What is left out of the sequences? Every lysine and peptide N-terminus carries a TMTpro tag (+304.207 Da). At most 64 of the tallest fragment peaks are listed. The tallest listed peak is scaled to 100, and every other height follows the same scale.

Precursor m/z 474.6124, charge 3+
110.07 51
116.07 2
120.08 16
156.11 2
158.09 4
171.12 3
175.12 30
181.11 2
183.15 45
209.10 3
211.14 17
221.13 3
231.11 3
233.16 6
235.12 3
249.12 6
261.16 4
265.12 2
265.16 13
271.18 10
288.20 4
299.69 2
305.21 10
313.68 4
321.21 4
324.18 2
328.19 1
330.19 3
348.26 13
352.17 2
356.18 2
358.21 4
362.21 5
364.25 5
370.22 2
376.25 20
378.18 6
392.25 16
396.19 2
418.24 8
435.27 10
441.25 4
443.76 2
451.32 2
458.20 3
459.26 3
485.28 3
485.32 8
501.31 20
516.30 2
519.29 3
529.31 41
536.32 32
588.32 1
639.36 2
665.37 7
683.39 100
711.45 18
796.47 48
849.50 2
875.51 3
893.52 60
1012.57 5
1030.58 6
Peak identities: 110.07 H immonium, 120.08 F immonium, 158.09 y1-NH3, 175.12 y1, 183.15 internal PL-CO, 211.14 internal PL, 221.13 internal FT-CO, 231.11 internal FT-H2O, 233.16 internal LF-CO, 249.12 internal FT, 261.16 internal LF, 265.16 b2 2+, 271.18 y2-NH3, 288.20 y2, 305.21 whole tag, 313.68 b3 2+, 348.26 a1, 358.21 internal PLF, 362.21 internal LFT, 370.22 b4 2+, 376.25 b1, 378.18 internal FTF-H2O, 396.19 internal FTF, 418.24 y3-NH3, 435.27 y3, 443.76 b5 2+, 459.26 internal PLFT, 485.28 b6-H2O 2+, 501.31 a2, 519.29 y4-NH3, 529.31 b2, 536.32 y4, 665.37 y5-H2O, 683.39 y5, 796.47 y6, 875.51 y7-H2O, 893.52 y7
Sequence: AH(ox)PLFTFLR
Match confidence: 0.50
Neutral mass: 1420.815 Da

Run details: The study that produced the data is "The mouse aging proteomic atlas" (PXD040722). Sample: Mus musculus. The proteins were cleaved with trypsin. The instrument in this experiment was Orbitrap Fusion Lumos.